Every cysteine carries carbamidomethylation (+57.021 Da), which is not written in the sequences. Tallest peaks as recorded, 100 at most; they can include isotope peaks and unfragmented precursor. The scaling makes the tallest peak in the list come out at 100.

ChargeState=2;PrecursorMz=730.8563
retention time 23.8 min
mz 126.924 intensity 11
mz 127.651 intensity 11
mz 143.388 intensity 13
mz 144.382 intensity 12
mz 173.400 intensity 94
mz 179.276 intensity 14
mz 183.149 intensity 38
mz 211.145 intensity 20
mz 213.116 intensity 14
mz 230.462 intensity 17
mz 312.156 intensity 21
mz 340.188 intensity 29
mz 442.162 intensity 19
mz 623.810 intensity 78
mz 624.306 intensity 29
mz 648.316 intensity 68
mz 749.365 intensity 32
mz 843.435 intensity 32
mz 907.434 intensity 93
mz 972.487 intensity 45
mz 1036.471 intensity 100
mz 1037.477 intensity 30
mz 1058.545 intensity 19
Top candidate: VDPIEGTTPTAM(ox)GR
P(correct): 85%
Mods: oxidation on M12
Calculated mass: 1459.6977 Da
Precursor mass error: +0.2 ppm
Matched intensity: 68%
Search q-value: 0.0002
Protein's organism: Ferrimicrobium acidiphilum
Neutral mass: 1459.698 Da
Specificity: one end was not made by the enzyme
Residues whose order the peaks leave open: V1-D2, G6-T7, P9-R14
Fragment matches: 648.316 -> y6; 749.365 -> y7; 907.434 -> y9; 1036.471 -> y10; 623.810 -> y12^2+; 312.156 -> b3; 843.435 -> y9-CH4SO; 183.149 -> PI-CO internal; 211.145 -> PI internal; 340.188 -> PIE internal; 624.306 -> y12^2+ M+1; 1037.477 -> y10 M+1

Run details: The sample was taken from Ferrimicrobium acidiphilum DSM 19497. Conditions of this sample: run type: fraction series; strain: DSM 19497; material: cells; fraction: basic reverse phase fraction 05. Enzyme used for proteolysis: trypsin. MS/MS on Orbitrap Fusion, fragmentation by HCD.